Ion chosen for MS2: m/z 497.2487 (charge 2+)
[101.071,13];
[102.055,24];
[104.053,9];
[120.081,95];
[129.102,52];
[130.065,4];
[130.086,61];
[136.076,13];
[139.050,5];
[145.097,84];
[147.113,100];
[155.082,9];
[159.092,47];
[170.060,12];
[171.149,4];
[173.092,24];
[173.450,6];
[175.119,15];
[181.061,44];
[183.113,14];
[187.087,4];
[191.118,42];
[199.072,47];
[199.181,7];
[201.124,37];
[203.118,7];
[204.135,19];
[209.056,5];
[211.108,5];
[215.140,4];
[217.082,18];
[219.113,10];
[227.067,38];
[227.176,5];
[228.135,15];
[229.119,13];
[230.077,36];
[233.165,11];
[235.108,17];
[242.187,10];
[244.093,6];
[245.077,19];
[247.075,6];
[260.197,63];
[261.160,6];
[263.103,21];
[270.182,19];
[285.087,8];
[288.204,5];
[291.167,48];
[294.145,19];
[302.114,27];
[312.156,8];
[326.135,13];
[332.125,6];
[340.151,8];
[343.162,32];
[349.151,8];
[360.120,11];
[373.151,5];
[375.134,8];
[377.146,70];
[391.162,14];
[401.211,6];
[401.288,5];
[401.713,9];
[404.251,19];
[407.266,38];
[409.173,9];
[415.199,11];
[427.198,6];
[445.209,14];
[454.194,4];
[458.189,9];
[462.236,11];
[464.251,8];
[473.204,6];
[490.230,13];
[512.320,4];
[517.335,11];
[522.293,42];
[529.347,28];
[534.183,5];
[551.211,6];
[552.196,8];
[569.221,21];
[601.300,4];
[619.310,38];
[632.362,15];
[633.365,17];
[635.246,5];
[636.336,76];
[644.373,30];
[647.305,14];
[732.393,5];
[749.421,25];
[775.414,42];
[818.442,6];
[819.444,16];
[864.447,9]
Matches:
1) EDLNDFLK, probability 0.99
PTMs: none
Elemental formula: C44H68N10O16
Mass error: +1.4 ppm
Intensity explained: 43%
Backbone bonds with an ion: 7 of 7
Peaks accounted for: y1 = 147.113 | F immonium = 120.081 | y5 = 636.336 | NDF internal = 377.146 | y2 = 260.197 | y1-NH3 = 130.086 | y1-H2O = 129.102 | y4 = 522.293 | y3 = 407.266 | y5-NH3 = 619.310 | b2-H2O = 227.067 | DLN internal = 343.162 | y6 = 749.421 | a1 = 102.055 | b5-H2O = 569.221 | b2 = 245.077 | a2 = 217.082 | LNDF internal = 490.230 | y2-H2O = 242.187 | DLND internal = 458.189 | y7 = 864.447 | b3-H2O = 340.151 | y6-NH3 = 732.393 | b4-H2O = 454.194

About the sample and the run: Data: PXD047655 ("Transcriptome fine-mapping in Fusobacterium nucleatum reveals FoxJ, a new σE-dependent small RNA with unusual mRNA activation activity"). Origin (species): Fusobacterium nucleatum subsp. nucleatum ATCC 23726. Protein cleavage by trypsin. Setup: Orbitrap Fusion, HCD.